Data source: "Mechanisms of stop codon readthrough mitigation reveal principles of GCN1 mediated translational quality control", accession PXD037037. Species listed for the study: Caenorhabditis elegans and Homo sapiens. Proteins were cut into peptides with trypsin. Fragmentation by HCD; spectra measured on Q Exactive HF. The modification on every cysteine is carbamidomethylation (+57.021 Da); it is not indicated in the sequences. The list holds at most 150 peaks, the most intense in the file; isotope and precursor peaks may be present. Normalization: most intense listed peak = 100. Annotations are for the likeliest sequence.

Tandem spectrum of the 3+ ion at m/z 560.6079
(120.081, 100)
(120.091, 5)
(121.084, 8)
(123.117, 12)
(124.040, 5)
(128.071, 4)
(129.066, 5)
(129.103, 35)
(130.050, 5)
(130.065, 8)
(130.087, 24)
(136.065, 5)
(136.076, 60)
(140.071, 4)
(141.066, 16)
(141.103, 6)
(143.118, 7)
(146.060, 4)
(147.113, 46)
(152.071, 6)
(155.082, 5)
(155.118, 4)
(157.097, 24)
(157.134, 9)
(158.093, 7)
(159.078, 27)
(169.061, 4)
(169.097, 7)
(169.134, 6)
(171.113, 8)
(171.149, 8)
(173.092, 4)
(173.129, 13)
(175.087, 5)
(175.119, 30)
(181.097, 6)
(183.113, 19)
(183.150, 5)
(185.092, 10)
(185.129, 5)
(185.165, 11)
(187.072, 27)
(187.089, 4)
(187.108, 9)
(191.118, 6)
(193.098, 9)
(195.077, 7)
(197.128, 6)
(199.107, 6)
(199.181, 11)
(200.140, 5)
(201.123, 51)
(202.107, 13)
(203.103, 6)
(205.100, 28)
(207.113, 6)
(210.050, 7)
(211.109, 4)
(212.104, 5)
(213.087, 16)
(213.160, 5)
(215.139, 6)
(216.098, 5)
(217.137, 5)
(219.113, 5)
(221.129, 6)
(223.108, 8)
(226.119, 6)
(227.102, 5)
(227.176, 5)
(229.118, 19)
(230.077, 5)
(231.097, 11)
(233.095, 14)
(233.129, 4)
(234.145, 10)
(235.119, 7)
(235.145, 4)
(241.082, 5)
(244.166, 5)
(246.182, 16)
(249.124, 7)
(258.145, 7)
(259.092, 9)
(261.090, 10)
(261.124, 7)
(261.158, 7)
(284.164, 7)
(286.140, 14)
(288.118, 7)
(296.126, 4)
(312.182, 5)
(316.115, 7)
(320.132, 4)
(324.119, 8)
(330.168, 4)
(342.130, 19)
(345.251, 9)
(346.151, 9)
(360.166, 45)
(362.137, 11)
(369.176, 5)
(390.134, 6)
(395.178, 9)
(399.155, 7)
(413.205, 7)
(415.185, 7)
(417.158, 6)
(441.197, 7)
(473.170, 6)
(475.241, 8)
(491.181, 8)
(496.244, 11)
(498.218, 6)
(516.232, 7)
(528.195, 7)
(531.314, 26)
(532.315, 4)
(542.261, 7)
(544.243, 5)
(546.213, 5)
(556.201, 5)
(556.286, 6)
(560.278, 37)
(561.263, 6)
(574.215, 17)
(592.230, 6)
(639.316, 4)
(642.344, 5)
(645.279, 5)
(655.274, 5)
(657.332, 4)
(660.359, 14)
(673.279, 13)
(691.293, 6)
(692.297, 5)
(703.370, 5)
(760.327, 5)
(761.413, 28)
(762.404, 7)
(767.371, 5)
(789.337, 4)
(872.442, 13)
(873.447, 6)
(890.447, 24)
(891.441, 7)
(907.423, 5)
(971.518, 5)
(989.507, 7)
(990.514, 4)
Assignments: 147.113 y1+; 246.182 y2+; 345.251 y3+; 173.129 y3++; 531.314 y5+; 660.359 y6+; 761.413 y7+; 890.447 y8+; 989.507 y9+; 233.095 b2+; 362.137 b3+; 491.181 b4+; 592.230 b5+; 691.293 b6+; 129.103 y1-H2O+; 130.087 y1-NH3+; 642.344 y6-H2O+; 872.442 y8-H2O+; 971.518 y9-H2O+; 473.170 b4-H2O+; 574.215 b5-H2O+; 673.279 b6-H2O+; 205.100 a2+; 286.140 internal GEV; 288.118 internal TEG; 316.115 internal EGE; 330.168 internal ETV; 390.134 internal MEE; 415.185 internal EGEV; 532.315 y5+ iso1; 692.297 b6+ iso1; 873.447 y8-H2O+ iso1; 990.514 y9+ iso1
Interpretation: TMEETVVETEGEVVK [99%]
Elemental formula: C70H118N16O29S; Matched intensity: 28%; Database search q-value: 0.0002; Organism: Caenorhabditis elegans; Precursor neutral mass: 1678.802 Da; Residues whose order the peaks leave open: T1-M2, G11-E12